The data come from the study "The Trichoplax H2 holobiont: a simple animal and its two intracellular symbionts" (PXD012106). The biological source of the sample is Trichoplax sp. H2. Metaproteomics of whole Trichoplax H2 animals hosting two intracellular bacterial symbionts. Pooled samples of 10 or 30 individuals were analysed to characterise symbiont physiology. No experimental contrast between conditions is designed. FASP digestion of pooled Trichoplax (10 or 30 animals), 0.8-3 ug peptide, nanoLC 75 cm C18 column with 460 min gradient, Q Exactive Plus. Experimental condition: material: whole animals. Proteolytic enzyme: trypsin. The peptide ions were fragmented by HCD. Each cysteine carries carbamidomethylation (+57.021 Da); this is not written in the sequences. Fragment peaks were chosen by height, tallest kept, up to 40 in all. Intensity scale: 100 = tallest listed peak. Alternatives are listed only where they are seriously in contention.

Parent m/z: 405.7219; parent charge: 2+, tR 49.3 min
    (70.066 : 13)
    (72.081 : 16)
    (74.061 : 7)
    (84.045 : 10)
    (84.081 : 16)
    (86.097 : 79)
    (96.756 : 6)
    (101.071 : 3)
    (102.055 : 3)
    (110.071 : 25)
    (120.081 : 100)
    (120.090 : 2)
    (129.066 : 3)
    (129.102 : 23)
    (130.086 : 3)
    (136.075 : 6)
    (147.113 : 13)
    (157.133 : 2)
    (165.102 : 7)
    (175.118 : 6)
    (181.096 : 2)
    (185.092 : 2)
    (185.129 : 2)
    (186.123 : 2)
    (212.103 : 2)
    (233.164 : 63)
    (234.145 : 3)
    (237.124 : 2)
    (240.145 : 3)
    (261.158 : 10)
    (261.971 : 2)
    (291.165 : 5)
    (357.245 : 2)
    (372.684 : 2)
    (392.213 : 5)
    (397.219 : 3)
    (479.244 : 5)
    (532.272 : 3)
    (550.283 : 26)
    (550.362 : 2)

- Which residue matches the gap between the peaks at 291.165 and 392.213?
  Here the gap is 101.048, a match for threonine (T) with its residue mass of 101.048.

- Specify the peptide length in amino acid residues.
  Peptide length = 8 residues.

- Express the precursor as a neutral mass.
  809.429 Da, obtained as 2 × (m/z − 1.00728).

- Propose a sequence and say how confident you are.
  FIASTGSK, probability 99%

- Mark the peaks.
  y1 (147.11), y2 (234.15), y3 (291.17), y4 (392.21), y5 (479.24), y6 (550.28), b2 (261.16), y1-H2O (129.10), y1-NH3 (130.09), y6-H2O (532.27), a2 (233.16), int IA-CO (157.13), int IA (185.13), imm(T) (74.06), imm(K-NH3) (84.08), imm(L/I) (86.10), imm(F) (120.08)

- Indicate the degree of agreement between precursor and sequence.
  Since the calculated m/z is 405.7214, the error works out to +1.1 ppm.

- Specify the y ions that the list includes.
  y1, y2, y3, y4, y5 and y6.

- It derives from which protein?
  Acetoacetyl-CoA synthetase (TRIADDRAFT_26822, B3RZ05, Trichoplax adhaerens), residues 400 to 407.